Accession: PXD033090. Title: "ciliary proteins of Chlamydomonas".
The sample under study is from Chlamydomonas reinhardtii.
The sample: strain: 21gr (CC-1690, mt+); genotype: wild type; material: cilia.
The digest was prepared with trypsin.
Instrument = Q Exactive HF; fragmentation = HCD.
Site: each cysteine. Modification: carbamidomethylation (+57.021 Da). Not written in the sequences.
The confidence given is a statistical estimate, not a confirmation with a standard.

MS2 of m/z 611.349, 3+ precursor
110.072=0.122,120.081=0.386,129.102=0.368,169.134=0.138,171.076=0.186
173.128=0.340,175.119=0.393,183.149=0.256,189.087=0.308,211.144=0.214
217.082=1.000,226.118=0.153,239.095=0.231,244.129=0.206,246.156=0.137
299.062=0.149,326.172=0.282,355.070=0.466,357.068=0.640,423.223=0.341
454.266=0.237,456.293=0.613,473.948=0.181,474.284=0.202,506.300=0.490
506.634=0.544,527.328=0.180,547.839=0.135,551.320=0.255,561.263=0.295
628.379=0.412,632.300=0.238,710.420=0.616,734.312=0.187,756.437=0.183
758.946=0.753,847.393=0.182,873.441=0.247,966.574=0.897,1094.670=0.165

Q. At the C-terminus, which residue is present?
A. R = arginine.

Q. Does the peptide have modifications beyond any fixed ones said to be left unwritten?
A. Negative.

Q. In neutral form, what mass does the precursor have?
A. 1831.025 Da, the result of (m/z minus 1.00728) times 3.

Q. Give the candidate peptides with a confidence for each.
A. TDVPPLDKPLQTAPALR
ID confidence: 0.99

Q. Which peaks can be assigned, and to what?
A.
  175.119 y1
  183.149 internal-PL-CO
  189.087 a2
  211.144 internal-PL
  217.082 b2
  244.129 internal-DK
  326.172 internal-PLD
  423.223 internal-PPLD
  454.266 internal-PLDK
  456.293 y4
  506.300 y14+++
  506.634 y14+++ isotope
  527.328 y5
  547.839 y10++
  551.320 internal-PPLDK
  628.379 y6
  710.420 y13++
  756.437 y7
  758.946 y14++
  966.574 y9
  1094.670 y10